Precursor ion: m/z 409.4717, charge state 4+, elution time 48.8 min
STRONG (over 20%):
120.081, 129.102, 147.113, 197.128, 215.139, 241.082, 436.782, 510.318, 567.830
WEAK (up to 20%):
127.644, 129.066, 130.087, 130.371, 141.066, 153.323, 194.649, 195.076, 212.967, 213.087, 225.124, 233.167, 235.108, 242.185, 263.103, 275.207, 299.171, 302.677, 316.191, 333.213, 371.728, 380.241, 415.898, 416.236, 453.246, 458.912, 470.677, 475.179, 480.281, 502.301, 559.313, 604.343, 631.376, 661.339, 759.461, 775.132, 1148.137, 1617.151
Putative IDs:
1) ELEEDFIKNELKK (0.99)
Elemental formula: C73H119N17O25
Monoisotopic mass: 1633.8563 Da
Bond coverage: 8 of 12
Organism: Bos taurus
Residues the ladder does not order: E1-E4, N9-E10
Ion assignments: y1 +K 147.113, y2 +K 275.207, y3^2 +L 194.649, y5 +NE 631.376, y5^2 316.191, y6 +K 759.461, y6^2 380.241, y7^2 +I 436.782, y8^2 +F 510.318, y9^2 +D 567.830, y1-H2O 129.102, y1-NH3 130.087, y6-NH3^2 371.728, y9-NH3^2 559.313, b2-H2O 225.124, a2 215.139, imm(F) 120.081

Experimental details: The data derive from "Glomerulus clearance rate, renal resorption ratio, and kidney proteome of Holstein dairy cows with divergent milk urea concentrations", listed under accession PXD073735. Sample from Bos taurus. The sample: strain: German Holstein; material: kidney cortex and medulla; medium: total mixed ration, 15% crude protein. The enzyme used for digestion was trypsin. Analysis was carried out on Q Exactive HF.